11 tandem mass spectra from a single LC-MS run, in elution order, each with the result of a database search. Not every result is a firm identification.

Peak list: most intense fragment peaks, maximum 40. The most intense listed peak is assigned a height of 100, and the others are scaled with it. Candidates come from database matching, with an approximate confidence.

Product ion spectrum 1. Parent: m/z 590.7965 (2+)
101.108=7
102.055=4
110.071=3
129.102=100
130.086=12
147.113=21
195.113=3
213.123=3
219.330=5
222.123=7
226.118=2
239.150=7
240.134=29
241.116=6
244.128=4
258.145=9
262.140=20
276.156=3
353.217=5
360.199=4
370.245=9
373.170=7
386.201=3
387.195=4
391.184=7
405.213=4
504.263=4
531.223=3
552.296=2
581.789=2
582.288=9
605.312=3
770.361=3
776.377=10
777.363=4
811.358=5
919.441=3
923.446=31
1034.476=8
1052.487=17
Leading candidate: KEFGNTLEDK
Estimated confidence: firm
Alternative assignments: none found
Marked peaks: 147.11 y1+, 262.14 y2+, 391.18 y3+, 504.26 y4+, 605.31 y5+, 776.38 y7+, 923.45 y8+, 1052.49 y9+, 258.15 b2+, 405.21 b3+, 1034.48 b9+, 129.10 y1-H2O+, 130.09 y1-NH3+, 244.13 y2-H2O+, 373.17 y3-H2O+, 240.13 b2-H2O+, 241.12 b2-NH3+, 101.11 a1+, 581.79 p-H2O++, 386.20 int GNTL, 102.06 imm(E)

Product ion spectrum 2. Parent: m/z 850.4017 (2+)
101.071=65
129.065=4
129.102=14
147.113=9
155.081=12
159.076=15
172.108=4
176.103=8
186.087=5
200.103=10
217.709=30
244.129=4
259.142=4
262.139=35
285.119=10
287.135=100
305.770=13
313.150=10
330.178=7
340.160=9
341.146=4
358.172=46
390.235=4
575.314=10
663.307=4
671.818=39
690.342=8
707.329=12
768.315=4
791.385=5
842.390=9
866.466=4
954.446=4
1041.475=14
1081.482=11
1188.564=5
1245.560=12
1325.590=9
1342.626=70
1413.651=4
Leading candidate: TGQAPGFSYTDANKN(deam)K
Estimated confidence: firm
Alternative assignments: none found
Marked peaks: 147.11 y1+, 262.14 y2+, 390.24 y3+, 575.31 y5+, 690.34 y6+, 791.39 y7+, 954.45 y8+, 1041.48 y9+, 1188.56 y10+, 1245.56 y11+, 1342.63 y12+, 671.82 y12++, 1413.65 y13+, 707.33 y13++, 159.08 b2+, 287.14 b3+, 358.17 b4+, 129.10 y1-H2O+, 244.13 y2-H2O+, 1325.59 y12-NH3+, 663.31 y12-NH3++, 340.16 b4-H2O+, 341.15 b4-NH3+, 259.14 a3+, 330.18 a4+, 155.08 int PG, 172.11 int QA-CO, 186.09 int GQ, 200.10 int QA, 101.07 imm(Q)

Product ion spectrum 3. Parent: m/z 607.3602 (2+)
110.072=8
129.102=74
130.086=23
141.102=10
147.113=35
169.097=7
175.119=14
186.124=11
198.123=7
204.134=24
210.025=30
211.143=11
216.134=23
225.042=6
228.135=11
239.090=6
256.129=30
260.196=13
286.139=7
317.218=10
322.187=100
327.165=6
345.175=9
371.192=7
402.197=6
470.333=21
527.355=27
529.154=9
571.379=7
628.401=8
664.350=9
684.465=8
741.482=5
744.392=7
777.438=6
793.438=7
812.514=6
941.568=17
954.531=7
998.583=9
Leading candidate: SKE(cam)QLTPLIK
Estimated confidence: tentative
Alternative assignments: (cam)-SKEQLTPLIK [speculative]
Localization is not certain.
Marked peaks for the first candidate: 147.11 y1+, 260.20 y2+, 470.33 y4+, 571.38 y5+, 684.47 y6+, 812.51 y7+, 998.58 y8+, 216.13 b2+, 402.20 b3+, 744.39 b6+, 954.53 b8+, 129.10 y1-H2O+, 130.09 y1-NH3+, 198.12 b2-H2O+

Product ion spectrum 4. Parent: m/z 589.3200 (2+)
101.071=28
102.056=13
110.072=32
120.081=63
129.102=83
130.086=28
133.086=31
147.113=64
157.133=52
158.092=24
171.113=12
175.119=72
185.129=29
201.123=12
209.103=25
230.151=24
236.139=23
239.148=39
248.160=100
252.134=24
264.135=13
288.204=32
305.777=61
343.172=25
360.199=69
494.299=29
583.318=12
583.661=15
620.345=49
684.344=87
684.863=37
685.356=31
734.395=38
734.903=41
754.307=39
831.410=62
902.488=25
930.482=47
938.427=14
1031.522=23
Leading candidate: RNNALDFVTK
Estimated confidence: fair
Alternative assignments: none found
Marked peaks: 147.11 y1+, 248.16 y2+, 494.30 y4+, 684.34 b6+, 831.41 b7+, 930.48 b8+, 1031.52 b9+, 129.10 y1-H2O+, 130.09 y1-NH3+, 230.15 y2-H2O+, 902.49 a8+, 120.08 imm(F)

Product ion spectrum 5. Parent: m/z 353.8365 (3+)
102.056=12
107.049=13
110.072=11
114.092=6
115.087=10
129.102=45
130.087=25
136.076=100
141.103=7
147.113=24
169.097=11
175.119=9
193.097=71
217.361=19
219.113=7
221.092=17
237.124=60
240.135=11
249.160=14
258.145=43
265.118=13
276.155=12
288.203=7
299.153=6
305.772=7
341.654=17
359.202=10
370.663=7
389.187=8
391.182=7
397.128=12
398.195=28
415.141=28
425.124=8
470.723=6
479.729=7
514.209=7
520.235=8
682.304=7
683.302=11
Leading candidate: TYLPAVDEK with an aluminium ion in place of three protons (+23.958 Da) (unlocalised)
Estimated confidence: good
Alternative assignments: none found
Marked peaks: 147.11 y1+, 276.16 y2+, 415.14 y3+, 514.21 y4+, 682.30 y6+, 341.65 y6++, 398.20 y7++, 479.73 y8++, 265.12 b2+, 129.10 y1-H2O+, 130.09 y1-NH3+, 258.15 y2-H2O+, 397.13 y3-H2O+, 389.19 y7-H2O++, 470.72 y8-H2O++, 237.12 a2+, 141.10 int PA-CO, 169.10 int PA, 102.06 imm(E), 136.08 imm(Y)

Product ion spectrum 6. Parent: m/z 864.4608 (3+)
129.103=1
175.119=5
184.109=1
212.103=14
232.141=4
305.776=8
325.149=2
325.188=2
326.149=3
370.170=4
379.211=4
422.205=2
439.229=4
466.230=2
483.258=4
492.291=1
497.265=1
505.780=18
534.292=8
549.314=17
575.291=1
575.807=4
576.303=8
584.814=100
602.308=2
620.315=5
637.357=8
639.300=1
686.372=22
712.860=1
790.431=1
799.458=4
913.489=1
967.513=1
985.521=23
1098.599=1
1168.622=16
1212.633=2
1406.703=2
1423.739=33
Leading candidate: DGLILTSRGPGTSFEFALAIVEALN
Estimated confidence: speculative
Alternative assignments: none found
Marked peaks: 1423.74 y13+, 505.78 b10++, 534.29 b11++, 1168.62 b12+, 584.81 b12++, 1406.70 y13-NH3+, 497.27 b10-NH3++, 575.81 b12-H2O++, 576.30 b12-NH3++, 212.10 int GPG

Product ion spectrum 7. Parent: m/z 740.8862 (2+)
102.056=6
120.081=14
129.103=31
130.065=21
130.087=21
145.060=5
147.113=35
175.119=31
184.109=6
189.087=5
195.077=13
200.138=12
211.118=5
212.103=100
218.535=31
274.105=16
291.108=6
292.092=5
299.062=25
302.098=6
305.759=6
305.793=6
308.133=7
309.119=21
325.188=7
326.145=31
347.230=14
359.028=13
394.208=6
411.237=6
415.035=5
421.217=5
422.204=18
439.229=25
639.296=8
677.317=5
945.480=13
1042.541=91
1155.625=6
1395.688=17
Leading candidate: NPNLPPE(cam)TVDSLK
Estimated confidence: tentative
Alternative assignments: NPNLPPETVD(cam)SLK [speculative]
Localization is not certain.
Marked peaks for the first candidate: 147.11 y1+, 347.23 y3+, 945.48 y8+, 1042.54 y9+, 1155.63 y10+, 212.10 b2+, 326.15 b3+, 439.23 b4+, 129.10 y1-H2O+, 130.09 y1-NH3+, 195.08 b2-NH3+, 308.13 b3-H2O+, 309.12 b3-NH3+, 421.22 b4-H2O+, 422.20 b4-NH3+, 184.11 a2+, 411.24 a4+, 325.19 int PNL

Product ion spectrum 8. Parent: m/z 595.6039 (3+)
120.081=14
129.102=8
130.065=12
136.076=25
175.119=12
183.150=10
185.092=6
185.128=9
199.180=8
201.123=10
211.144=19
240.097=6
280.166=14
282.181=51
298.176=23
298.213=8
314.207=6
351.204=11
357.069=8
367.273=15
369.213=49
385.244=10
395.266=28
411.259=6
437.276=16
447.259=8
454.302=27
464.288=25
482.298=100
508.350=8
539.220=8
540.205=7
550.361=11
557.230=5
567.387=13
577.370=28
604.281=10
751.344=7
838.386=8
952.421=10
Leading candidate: QQANDYLNSFNWER
Estimated confidence: good
Alternative assignments: none found
Marked peaks: 175.12 y1+, 604.28 y4+, 751.34 y5+, 838.39 y6+, 952.42 y7+, 557.23 b5+, 240.10 b2-NH3+, 539.22 b5-H2O+, 540.21 b5-NH3+, 120.08 imm(F), 136.08 imm(Y)

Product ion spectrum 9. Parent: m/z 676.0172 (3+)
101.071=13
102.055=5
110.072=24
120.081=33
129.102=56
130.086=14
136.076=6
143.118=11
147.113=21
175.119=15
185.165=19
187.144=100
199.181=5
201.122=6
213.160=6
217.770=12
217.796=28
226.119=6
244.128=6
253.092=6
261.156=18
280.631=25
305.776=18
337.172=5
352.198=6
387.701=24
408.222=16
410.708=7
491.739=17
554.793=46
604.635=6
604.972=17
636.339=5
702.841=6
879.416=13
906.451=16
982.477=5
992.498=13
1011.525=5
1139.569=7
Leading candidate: TIHDLH(cam)LFIENIDFNK
Estimated confidence: tentative
Alternative assignments: TIHD(cam)LHLFIENIDFNK [speculative]
Localization is not certain.
Marked peaks for the first candidate: 147.11 y1+, 261.16 y2+, 408.22 y3+, 636.34 y5+, 879.42 y7+, 992.50 y8+, 1139.57 y9+, 906.45 y14++, 604.64 y14+++, 352.20 b3+, 387.70 b6++, 129.10 y1-H2O+, 130.09 y1-NH3+, 244.13 y2-NH3+, 187.14 a2+, 253.09 int HD, 102.06 imm(E), 110.07 imm(H), 120.08 imm(F)

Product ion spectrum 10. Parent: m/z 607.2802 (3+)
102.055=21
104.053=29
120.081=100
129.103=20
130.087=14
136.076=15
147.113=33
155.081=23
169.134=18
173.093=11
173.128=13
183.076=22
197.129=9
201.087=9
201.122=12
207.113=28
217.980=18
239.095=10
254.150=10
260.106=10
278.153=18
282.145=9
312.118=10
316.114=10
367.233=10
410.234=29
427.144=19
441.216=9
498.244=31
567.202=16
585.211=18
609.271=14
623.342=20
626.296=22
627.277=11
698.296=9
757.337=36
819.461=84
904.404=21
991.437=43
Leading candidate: EAEDASLLSFMQGYMK
Estimated confidence: firm
Alternative assignments: none found
Marked peaks: 147.11 y1+, 278.15 y2+, 441.22 y3+, 626.30 y5+, 757.34 y6+, 904.40 y7+, 991.44 y8+, 201.09 b2+, 129.10 y1-H2O+, 130.09 y1-NH3+, 609.27 y5-NH3+, 183.08 b2-H2O+, 312.12 b3-H2O+, 427.14 b4-H2O+, 585.21 b6-H2O+, 698.30 b7-H2O+, 102.06 a1+, 173.09 a2+, 173.13 int SL-CO, 201.12 int SL, 260.11 int MQ, 316.11 int AED, 104.05 imm(M), 120.08 imm(F), 136.08 imm(Y)

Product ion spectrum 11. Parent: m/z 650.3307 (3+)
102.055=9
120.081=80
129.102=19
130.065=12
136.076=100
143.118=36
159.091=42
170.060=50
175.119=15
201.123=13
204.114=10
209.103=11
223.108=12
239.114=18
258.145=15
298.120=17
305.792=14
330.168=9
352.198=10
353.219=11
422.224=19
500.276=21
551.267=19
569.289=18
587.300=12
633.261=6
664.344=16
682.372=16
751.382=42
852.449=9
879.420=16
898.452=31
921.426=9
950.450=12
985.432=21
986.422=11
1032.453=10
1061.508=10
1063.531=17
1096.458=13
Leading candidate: (cam)-LSLESLTSYFSIESSTK
Estimated confidence: fair
Alternative assignments: none found
Marked peaks: 422.22 y4+, 551.27 y5+, 664.34 y6+, 751.38 y7+, 898.45 y8+, 1061.51 y9+, 258.15 b2+, 500.28 b4+, 587.30 b5+, 129.10 y1-H2O+, 159.09 y3-H2O++, 353.22 b3-H2O+, 569.29 b5-H2O+, 682.37 b6-H2O+, 143.12 a1+, 201.12 int SL, 330.17 int SLE, 102.06 imm(E), 120.08 imm(F), 136.08 imm(Y)

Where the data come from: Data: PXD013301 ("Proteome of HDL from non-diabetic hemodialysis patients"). The specimen is from Homo sapiens. Sample conditions: material: HDL from plasma; clinical group: hemodialysis, non-diabetic. Proteolysis: trypsin. Recorded on Q Exactive.